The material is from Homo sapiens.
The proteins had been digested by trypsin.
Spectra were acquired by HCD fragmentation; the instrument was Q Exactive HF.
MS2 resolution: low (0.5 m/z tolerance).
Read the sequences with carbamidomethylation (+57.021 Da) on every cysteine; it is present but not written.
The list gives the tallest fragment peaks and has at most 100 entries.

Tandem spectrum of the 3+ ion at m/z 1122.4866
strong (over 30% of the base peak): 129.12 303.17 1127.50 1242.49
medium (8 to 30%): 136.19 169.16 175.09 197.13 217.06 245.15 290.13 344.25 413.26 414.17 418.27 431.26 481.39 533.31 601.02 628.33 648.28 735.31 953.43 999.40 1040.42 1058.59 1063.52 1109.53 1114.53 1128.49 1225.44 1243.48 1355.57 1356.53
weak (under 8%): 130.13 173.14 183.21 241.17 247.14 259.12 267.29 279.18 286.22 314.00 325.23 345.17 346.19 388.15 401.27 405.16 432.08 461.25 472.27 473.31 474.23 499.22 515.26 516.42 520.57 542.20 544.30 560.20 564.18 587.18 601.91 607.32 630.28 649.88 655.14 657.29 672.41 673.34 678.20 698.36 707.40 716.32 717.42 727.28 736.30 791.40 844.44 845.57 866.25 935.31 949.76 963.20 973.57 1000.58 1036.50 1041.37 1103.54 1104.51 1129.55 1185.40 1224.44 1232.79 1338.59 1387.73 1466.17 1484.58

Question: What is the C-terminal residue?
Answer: K = lysine.

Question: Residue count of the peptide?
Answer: Its length is 30 residues.

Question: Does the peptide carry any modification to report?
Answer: None to report.

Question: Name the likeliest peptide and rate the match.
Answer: GVKPVFSIGDEEEYDTDEIDSSSMSDDDRK (0.99)

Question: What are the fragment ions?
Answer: 303.17 = y2; 418.27 = y3; 533.31 = y4; 648.28 = y5; 735.31 = y6; 953.43 = y8; 1040.42 = y9; 1127.50 = y10; 1242.49 = y11; 1355.57 = y12; 1484.58 = y13; 481.39 = b5; 241.17 = b5^2+; 628.33 = b6; 1387.73 = b13; 286.22 = y2-NH3; 515.26 = y4-H2O; 1109.53 = y10-H2O; 1224.44 = y11-H2O; 1225.44 = y11-NH3; 1338.59 = y12-NH3; 698.36 = b7-NH3; 129.12 = a2 or y1-H2O; 136.19 = Y immonium; 736.30 = y6 isotope; 1041.37 = y9 isotope; 1128.49 = y10 isotope; 1243.48 = y11 isotope; 1356.53 = y12 isotope

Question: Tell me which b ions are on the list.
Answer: b5, b6 and b13.

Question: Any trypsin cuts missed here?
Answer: 1 in total, after R29.

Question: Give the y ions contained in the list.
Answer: y2, y3, y4, y5, y6, y8, y9, y10, y11, y12 and y13.

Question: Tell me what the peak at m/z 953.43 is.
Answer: Peak m/z 953.43 -> y8: the last 8 residues (SMSDDDRK), charge 1+.